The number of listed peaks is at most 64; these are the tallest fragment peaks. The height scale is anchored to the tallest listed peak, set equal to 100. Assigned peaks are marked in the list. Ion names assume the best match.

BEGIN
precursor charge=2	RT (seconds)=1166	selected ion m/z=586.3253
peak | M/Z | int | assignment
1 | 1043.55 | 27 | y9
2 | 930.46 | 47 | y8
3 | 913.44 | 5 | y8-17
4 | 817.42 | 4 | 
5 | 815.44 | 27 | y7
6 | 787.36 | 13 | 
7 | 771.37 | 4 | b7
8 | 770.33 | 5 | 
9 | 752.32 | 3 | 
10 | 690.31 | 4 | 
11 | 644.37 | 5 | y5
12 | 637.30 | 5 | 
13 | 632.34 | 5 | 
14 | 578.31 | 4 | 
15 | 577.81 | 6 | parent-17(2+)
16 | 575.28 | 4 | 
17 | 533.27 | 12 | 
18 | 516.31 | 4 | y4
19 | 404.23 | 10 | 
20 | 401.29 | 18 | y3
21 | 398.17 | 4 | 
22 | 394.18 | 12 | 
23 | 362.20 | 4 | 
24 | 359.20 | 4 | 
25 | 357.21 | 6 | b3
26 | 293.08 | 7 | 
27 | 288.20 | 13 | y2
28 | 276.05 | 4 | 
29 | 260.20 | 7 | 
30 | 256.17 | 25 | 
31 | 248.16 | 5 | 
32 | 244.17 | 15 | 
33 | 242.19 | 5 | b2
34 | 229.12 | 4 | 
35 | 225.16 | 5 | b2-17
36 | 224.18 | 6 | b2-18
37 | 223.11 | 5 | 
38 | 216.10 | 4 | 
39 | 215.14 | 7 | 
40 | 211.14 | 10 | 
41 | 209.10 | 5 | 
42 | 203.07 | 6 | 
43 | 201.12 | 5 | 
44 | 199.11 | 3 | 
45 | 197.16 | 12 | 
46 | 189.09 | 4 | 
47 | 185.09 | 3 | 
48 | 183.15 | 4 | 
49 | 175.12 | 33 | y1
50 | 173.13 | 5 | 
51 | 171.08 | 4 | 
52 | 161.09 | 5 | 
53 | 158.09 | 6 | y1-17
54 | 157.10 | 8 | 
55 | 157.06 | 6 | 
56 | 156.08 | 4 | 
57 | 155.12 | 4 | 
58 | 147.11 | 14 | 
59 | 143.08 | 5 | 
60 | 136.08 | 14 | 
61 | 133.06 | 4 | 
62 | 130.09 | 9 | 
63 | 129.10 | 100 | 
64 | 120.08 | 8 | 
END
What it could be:
1. KLDGNQDLIR, probability 0.99
Elemental formula: C49H86N16O17 | Precursor mass error: +0.3 ppm | Explained intensity: 34% | Cleavages seen: 8 of 9 | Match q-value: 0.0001 | Protein: Isocitrate dehydrogenase [NADP], mitochondrial (Idh2, P54071) | Residues: 384-393 | Precursor neutral mass: 1170.636 Da | Specificity: one end was not made by the enzyme | Order not fixed by the main ion series: G4-N5

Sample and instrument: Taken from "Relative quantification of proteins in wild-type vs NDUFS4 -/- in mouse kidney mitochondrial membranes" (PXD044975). Sample: Mus musculus. Conditions of this sample: material: kidney mitochondrial membranes; genotype: Ndufs4 knockout (-/-); health: Leigh syndrome model; time: age 4-5 weeks. Peptides were produced with trypsin as the protease. Note that the data were acquired on Q Exactive HF with HCD fragmentation.